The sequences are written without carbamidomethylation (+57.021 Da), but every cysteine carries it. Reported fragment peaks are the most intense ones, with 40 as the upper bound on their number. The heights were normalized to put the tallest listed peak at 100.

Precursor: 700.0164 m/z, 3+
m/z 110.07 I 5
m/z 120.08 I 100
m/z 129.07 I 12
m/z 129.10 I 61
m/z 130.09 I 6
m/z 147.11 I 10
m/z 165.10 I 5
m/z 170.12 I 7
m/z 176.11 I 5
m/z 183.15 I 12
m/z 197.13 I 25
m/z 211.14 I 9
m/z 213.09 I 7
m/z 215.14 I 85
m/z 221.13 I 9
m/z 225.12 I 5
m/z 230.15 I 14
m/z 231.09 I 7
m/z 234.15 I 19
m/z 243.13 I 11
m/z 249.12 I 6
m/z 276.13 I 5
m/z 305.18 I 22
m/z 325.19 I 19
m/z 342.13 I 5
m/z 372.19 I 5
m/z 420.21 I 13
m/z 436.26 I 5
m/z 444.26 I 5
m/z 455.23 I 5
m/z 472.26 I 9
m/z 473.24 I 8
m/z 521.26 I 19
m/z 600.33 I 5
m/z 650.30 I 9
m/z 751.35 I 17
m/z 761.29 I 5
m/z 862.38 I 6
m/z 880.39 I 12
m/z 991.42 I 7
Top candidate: EIFTKPLNFQETETDASK, secure, 99%
Error: +0.4 ppm
Cleavages seen: 9 of 17
Residues whose order the peaks leave open: E1-I2, F3-Q10
Matched peaks: 120.08 [immonium F], 129.10 [y1-H2O], 130.09 [y1-NH3], 147.11 [y1], 183.15 [internal PL-CO], 211.14 [internal PL], 215.14 [a2], 221.13 [internal FT-CO], 225.12 [b2-H2O], 230.15 [internal TK], 234.15 [y2], 243.13 [b2], 249.12 [internal FT], 276.13 [internal FQ], 305.18 [y3], 325.19 [internal PLN], 372.19 [b3-H2O], 420.21 [y4], 472.26 [internal PLNF], 473.24 [b4-H2O], 521.26 [y5], 650.30 [y6], 751.35 [y7], 862.38 [y8-H2O], 880.39 [y8], 991.42 [y9-NH3]

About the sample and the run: Sample details: run type: standard. Fragmented using HCD. Sample: chemically synthesised peptides.